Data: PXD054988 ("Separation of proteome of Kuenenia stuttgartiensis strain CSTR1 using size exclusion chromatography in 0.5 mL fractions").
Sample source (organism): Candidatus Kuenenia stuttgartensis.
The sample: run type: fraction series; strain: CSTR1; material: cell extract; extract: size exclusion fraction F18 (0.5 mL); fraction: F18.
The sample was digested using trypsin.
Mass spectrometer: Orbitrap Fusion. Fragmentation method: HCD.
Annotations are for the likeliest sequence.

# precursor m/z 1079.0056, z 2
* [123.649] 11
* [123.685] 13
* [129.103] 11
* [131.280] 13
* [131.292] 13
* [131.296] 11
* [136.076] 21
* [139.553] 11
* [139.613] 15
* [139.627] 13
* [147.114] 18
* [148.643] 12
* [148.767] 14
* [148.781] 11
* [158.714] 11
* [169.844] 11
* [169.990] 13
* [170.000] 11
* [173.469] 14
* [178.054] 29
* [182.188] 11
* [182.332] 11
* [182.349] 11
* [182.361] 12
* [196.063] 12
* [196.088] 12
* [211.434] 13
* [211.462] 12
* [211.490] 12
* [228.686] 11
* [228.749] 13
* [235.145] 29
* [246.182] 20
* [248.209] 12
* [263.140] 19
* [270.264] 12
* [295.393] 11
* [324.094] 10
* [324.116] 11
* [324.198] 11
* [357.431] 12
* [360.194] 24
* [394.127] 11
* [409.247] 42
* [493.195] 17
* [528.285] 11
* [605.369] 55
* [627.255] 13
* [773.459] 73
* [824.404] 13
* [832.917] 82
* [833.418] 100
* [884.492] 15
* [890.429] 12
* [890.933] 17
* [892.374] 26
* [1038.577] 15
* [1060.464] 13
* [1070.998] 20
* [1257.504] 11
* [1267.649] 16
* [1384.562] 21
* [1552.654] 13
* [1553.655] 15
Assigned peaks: 147.11: y(1) +K; 246.18: y(2) +V; 409.25: y(3) +Y; 605.37: y(5) +PV; 773.46: y(7) +PA; 1038.58: y(9) +HQ; 1267.65: y(11) +ND; 832.92: y(14)^2 +PNW; 890.43: y(15)^2 +D; 263.14: b(2) +VY; 493.20: b(4) +DD; 1384.56: b(11); 1552.65: b(13) +PA; 129.10: y(1)-H2O; 884.49: y(8)-NH3; 824.40: y(14)-NH3^2; 235.15: a(2); 360.19: PVY internal; 394.13: YDD internal; 528.29: PAPVY internal; 627.26: PNWND internal; 136.08: Imm-Y; 833.42: y(14)^2 13C; 890.93: y(15)^2 13C; 1553.66: b(13) 13C
Peptide: VYDDPNWNDHQPAPVYVK (99%)
Formula: C99H137N25O30
Theoretical neutral mass: 2155.9963 Da
Explained intensity: 58%
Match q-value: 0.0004
Source protein: Hydrazine synthase subunit alpha (kuste2861, Q1Q0T2)
Protein positions: 401-418
Organism: Kuenenia stuttgartiensis
Observed mass: 2155.997 Da
Stretches of unproven order: V1-Y2, P5-W7, N8-D9, H10-Q11, P12-A13, P14-V15